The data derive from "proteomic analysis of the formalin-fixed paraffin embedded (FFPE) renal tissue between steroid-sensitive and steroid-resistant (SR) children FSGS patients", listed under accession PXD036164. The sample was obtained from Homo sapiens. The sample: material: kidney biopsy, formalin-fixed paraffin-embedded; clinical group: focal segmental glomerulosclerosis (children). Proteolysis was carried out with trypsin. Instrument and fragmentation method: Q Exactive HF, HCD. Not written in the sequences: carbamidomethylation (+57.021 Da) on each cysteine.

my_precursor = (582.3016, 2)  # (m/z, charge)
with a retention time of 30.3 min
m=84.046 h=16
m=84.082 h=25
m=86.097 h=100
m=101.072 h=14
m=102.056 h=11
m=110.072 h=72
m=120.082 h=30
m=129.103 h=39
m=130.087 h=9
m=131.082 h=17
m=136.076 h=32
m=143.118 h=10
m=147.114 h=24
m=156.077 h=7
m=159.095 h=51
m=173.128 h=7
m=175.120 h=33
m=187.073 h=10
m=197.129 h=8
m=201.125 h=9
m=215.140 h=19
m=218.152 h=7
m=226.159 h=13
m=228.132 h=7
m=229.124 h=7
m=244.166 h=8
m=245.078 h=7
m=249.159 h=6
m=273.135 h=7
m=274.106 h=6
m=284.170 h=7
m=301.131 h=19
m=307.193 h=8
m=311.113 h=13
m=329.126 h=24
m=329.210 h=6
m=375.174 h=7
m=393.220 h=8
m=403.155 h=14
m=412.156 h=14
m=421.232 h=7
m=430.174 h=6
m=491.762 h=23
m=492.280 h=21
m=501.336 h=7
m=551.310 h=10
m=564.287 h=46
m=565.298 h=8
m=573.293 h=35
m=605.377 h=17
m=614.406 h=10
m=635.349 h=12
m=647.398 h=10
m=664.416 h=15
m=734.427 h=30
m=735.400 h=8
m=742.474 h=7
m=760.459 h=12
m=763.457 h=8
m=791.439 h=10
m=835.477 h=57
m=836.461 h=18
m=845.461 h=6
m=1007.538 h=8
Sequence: [+27.9949]-YHTEIVFAR
Est. probability: 0.80
Precursor neutral mass: 1162.589 Da
Matched peaks:
y1 175.120
y3 393.220
y5 605.377
y6 734.427
y7 835.477
b2 329.126
b3 430.174
b2-H2O 311.113
b3-H2O 412.156
a2 301.131
precursor-H2O++ 573.293
imm E-H2O 84.046
imm L/I 86.097
imm E 102.056
imm H 110.072
imm F 120.082
imm Y 136.076